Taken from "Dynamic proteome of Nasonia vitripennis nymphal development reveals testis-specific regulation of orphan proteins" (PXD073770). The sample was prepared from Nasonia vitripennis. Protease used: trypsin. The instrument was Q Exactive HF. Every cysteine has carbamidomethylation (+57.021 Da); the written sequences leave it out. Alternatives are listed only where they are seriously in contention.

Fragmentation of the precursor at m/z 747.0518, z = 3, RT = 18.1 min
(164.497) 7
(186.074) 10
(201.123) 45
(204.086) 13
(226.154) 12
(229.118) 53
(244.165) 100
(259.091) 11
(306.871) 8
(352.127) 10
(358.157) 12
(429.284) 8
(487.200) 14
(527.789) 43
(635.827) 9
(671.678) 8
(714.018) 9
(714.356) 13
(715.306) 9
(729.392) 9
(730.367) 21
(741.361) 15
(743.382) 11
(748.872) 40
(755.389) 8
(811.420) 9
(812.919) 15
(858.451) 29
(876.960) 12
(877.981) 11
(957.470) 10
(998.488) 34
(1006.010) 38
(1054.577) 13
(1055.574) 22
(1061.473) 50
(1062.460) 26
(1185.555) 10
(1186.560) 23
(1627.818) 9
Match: VEEEKKPESEPVKVEEEPK, almost certain, 99%
Theoretical neutral mass: 2238.1267 Da
Error: +3.1 ppm
Explained intensity: 70%
Source protein: Uncharacterized protein (A0A7M7IMA8)
Residues the ladder does not order: P7-E8, S9-E10, P11-V12, V14-E17, P18-K19
Peak annotations: 244.165 is y2 +PK, 730.367 is y6, 858.451 is y7 +K, 1054.577 is y9 +PV, 527.789 is y9 2+, 635.827 is y11 2+ +SE, 748.872 is y13 2+ +PE, 812.919 is y14 2+ +K, 876.960 is y15 2+ +K, 1006.010 is y17 2+ +EE, 714.018 is y18 3+ +E, 229.118 is b2 +VE, 358.157 is b3 +E, 487.200 is b4 +E, 743.382 is b6 +KK, 1185.555 is b10, 755.389 is b13 2+ +PVK, 998.488 is b17 2+, 226.154 is y2-H2O, 201.123 is a2, 741.361 is parent-NH3 3+, 259.091 is internal-EE, 714.356 is y18 3+ iso1